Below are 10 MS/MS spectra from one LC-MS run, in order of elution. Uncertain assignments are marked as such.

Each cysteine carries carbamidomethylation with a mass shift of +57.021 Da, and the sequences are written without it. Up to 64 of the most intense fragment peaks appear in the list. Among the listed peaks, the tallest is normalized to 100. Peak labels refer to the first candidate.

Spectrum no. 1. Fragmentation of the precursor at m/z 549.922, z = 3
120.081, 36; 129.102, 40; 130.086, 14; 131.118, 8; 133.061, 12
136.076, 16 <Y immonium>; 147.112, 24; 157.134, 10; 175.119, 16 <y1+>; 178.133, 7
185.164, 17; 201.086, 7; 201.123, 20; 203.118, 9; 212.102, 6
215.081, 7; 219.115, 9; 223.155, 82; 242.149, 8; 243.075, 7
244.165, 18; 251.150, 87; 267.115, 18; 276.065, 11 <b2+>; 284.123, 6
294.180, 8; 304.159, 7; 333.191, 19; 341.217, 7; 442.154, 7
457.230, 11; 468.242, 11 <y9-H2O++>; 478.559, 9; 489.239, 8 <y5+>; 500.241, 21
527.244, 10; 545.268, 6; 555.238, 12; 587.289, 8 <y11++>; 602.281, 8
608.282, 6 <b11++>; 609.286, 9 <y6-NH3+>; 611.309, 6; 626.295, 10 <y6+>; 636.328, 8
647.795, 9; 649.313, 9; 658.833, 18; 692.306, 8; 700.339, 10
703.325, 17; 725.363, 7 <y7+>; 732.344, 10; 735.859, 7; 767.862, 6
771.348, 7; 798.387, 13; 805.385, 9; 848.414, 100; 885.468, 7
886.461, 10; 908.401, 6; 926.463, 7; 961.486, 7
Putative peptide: DCVVYGVEVHGAEGR as its M+1 isotope
Estimated confidence: 65%
Alternative assignments: something else - 35%
Observed mass: 1646.744 Da (M+1 peak)

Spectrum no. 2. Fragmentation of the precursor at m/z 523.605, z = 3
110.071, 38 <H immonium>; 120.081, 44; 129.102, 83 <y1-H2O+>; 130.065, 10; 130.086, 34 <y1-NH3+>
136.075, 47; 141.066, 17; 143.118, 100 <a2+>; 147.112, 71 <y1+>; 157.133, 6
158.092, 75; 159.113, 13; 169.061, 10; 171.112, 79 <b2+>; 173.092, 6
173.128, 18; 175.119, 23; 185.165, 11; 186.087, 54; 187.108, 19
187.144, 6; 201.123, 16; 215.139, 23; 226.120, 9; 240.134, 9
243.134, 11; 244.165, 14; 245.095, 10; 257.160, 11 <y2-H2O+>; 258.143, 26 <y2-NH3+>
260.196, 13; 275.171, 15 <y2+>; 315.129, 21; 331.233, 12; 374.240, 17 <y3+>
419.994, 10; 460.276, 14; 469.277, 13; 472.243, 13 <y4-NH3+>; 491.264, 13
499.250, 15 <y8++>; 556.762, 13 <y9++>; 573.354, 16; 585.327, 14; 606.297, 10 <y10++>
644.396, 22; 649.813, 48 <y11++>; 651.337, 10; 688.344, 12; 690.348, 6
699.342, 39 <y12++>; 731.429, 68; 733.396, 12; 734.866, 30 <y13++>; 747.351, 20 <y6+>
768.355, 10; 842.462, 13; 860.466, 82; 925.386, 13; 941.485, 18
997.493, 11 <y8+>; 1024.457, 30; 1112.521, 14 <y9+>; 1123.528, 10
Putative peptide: VAVSVDHLEEDVQK as its M+1 isotope
Estimated confidence: 99%
Explained intensity: 44%; Observed mass: 1567.793 Da (M+1 peak)

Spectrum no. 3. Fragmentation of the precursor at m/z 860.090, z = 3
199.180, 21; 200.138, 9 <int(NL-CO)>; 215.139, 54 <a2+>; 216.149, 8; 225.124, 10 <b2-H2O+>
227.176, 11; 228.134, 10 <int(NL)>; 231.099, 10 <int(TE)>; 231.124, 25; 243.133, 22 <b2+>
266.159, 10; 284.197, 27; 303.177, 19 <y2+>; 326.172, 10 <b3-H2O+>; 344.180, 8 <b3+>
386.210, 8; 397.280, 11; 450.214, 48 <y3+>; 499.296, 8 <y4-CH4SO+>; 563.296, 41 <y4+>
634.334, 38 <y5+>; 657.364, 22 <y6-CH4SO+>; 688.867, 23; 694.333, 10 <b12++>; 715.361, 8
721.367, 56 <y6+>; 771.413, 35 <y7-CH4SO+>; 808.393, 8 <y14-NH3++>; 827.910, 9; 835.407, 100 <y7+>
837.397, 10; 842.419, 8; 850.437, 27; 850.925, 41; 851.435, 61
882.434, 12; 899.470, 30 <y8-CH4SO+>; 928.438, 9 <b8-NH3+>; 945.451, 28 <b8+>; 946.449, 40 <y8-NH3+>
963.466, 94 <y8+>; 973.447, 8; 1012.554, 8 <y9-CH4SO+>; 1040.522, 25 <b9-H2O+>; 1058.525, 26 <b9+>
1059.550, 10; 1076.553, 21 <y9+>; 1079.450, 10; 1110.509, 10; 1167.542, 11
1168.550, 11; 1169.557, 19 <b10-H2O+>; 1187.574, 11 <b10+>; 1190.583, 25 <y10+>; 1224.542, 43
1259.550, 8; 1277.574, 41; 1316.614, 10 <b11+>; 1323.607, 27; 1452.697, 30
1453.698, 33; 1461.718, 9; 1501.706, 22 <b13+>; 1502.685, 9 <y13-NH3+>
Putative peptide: ELTEENKTIEEANLQNSAIM[+15.9949]QR as its M+1 isotope
Estimated confidence: 99%
Explained intensity: 61%; Observed mass: 2577.248 Da (M+1 peak)

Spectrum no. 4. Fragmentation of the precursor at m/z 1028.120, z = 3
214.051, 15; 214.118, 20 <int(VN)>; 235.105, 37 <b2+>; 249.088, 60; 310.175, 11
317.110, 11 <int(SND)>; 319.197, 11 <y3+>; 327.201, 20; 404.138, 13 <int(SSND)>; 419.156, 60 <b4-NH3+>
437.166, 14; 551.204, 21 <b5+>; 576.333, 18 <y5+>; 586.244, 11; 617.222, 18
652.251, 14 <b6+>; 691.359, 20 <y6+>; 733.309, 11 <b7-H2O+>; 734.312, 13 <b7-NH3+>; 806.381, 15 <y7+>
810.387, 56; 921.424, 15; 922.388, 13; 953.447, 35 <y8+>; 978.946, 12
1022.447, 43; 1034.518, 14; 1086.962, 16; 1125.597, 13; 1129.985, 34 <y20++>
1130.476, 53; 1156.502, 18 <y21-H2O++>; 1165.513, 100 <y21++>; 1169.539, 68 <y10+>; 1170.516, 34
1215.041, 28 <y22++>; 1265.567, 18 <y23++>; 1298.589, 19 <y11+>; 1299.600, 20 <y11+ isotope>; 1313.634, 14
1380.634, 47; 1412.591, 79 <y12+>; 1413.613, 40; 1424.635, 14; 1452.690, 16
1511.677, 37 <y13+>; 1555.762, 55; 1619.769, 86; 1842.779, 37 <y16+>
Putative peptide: FSSNDTVASESLSDEVNESEFDDEKATK as its M+2 isotope
Estimated confidence: 99%
Explained intensity: 52%; Observed mass: 3081.338 Da (M+2 peak)

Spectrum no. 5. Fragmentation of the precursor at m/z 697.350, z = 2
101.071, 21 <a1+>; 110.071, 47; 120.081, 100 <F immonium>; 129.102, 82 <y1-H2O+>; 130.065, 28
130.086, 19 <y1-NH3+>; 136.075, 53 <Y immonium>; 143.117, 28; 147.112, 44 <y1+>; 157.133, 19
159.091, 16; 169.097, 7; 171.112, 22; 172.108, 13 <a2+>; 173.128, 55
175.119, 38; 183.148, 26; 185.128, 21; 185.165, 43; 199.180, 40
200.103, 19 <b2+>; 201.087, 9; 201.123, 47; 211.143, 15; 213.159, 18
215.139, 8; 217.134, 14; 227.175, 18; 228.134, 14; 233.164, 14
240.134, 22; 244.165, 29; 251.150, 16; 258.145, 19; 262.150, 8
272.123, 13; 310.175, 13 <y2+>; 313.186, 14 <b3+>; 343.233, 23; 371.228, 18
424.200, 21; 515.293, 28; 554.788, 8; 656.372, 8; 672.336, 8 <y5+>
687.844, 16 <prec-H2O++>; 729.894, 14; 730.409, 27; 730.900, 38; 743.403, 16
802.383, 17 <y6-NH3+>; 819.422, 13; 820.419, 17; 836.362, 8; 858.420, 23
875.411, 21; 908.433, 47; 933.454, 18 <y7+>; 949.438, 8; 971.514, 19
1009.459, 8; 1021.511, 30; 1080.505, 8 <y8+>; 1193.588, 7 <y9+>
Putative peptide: QAIFNFAYQYK as its M+1 isotope
Estimated confidence: 70%
Alternative assignments: something else - 30%
Observed mass: 1392.685 Da (M+1 peak)

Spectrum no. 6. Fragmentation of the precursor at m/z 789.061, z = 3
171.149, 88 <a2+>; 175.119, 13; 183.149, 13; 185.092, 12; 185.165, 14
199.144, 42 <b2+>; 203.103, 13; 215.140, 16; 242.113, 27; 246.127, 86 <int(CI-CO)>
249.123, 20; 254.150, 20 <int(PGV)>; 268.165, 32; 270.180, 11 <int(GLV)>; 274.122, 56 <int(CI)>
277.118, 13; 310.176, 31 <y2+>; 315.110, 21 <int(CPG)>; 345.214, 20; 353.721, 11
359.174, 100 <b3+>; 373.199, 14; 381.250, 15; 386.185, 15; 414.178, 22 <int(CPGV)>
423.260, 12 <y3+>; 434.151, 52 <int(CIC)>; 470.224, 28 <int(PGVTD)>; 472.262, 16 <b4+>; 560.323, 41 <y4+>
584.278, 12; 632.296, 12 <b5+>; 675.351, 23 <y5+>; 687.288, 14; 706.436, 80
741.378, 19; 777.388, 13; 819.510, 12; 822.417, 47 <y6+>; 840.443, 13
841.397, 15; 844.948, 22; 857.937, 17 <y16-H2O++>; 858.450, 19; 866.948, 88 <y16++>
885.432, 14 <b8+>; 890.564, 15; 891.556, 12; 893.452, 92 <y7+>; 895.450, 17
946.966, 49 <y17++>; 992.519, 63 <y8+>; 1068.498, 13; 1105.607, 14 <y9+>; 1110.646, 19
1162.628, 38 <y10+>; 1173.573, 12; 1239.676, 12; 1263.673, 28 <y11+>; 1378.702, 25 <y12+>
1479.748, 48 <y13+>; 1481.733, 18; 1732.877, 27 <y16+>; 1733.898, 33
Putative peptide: VVCICPGVTDTGLVAFDHLYK as its M+1 isotope
Estimated confidence: 99%
Explained intensity: 66%; Observed mass: 2364.161 Da (M+1 peak)

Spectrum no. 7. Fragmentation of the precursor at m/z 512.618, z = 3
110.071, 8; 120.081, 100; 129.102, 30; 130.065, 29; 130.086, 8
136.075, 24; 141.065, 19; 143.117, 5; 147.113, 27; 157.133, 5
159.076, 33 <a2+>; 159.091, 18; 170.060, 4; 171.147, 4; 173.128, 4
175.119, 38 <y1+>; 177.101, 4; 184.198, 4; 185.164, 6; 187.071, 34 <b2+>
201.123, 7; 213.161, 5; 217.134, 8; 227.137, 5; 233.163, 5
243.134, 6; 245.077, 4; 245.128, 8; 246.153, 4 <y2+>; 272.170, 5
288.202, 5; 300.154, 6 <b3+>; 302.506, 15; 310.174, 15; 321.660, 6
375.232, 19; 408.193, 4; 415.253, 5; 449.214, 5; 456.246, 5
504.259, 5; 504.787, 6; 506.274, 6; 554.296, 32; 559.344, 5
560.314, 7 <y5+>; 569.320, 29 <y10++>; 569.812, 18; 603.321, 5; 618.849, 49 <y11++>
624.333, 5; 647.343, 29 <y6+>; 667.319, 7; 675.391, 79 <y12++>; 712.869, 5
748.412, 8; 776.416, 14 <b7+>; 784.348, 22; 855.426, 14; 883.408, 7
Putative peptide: GELVELLISSNIAR plus a sodium ion in place of a proton (+21.982 Da), site not determined
Estimated confidence: 90%
Observed mass: 1534.832 Da

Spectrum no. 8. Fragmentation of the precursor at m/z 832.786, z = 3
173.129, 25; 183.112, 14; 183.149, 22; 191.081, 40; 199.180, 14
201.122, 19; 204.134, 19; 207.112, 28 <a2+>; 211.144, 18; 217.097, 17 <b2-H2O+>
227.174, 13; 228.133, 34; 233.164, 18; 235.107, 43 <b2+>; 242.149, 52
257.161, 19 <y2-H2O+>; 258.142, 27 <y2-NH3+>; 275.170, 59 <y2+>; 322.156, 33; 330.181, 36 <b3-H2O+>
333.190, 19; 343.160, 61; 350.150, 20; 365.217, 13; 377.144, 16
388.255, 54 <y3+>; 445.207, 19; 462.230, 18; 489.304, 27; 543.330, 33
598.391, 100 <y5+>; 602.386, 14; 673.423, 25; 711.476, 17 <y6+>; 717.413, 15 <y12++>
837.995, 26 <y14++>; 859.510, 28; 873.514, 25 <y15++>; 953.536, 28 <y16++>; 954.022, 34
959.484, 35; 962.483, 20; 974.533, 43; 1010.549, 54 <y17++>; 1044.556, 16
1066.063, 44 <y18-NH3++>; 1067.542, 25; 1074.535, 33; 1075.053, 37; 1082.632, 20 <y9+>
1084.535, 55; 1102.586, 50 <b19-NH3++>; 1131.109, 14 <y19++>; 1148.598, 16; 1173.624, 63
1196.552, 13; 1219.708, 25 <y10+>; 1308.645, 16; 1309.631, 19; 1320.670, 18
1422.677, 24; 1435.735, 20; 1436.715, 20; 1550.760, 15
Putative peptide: FSLQNCALQTLHEELLPIIQK as its M+1 isotope
Estimated confidence: 99%
Explained intensity: 38%; Observed mass: 2495.336 Da (M+1 peak)

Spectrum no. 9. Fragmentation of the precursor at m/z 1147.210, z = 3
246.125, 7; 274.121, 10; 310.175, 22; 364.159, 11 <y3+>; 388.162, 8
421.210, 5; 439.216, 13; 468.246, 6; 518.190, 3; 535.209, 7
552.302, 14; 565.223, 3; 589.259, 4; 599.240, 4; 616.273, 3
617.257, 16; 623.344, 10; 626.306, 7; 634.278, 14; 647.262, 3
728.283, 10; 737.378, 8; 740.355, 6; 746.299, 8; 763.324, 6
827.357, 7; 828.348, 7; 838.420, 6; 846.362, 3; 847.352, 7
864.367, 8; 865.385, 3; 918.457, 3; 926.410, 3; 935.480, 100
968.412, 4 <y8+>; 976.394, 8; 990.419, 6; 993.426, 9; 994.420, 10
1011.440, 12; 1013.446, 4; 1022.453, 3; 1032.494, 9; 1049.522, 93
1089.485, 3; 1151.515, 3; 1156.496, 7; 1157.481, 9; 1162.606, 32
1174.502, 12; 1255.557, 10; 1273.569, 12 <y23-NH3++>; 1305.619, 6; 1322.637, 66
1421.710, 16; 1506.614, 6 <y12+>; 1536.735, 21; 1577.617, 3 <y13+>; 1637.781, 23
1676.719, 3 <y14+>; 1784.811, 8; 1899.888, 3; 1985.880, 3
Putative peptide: ELHIPVSVLMGANLASEVADEM[+15.9949]FCETTIGCK as its M+2 isotope
Estimated confidence: 35%
Alternative assignments: LTYARPTSGEYVEESHSNEESETPRESKAR - 5%; something else - 60%
Observed mass: 3438.608 Da (M+2 peak)

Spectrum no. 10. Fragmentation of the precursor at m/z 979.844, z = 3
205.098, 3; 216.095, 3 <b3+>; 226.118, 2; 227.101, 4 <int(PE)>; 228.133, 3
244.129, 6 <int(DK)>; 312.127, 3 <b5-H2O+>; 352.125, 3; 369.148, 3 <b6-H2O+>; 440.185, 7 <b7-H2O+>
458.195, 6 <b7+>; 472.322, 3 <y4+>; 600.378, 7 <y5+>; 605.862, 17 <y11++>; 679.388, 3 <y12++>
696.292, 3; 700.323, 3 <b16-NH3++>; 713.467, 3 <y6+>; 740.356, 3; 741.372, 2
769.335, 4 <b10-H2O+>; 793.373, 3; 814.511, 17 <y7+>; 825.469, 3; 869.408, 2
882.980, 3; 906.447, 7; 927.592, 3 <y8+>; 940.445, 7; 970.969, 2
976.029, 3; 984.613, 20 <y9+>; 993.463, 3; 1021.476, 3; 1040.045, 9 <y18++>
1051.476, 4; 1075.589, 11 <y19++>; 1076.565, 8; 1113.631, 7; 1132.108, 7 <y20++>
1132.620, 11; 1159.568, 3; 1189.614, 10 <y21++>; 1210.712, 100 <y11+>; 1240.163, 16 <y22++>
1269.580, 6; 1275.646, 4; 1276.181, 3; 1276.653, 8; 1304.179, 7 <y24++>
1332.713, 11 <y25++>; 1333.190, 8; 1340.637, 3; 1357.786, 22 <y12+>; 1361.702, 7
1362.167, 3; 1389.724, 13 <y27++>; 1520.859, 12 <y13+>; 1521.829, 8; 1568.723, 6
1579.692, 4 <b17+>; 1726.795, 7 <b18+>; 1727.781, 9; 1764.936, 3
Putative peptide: SAGGGGATDLAESVDKYFPEGLTLQALLR as its M+1 isotope
Estimated confidence: 99%
Explained intensity: 69%; Observed mass: 2936.510 Da (M+1 peak)

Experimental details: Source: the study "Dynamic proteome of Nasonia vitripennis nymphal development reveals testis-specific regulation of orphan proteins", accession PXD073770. Sample origin: Nasonia vitripennis. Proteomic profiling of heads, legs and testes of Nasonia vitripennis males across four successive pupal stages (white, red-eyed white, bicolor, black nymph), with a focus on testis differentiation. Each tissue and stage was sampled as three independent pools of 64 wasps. Proteolytic enzyme: trypsin. The mass spectrometer was Q Exactive HF.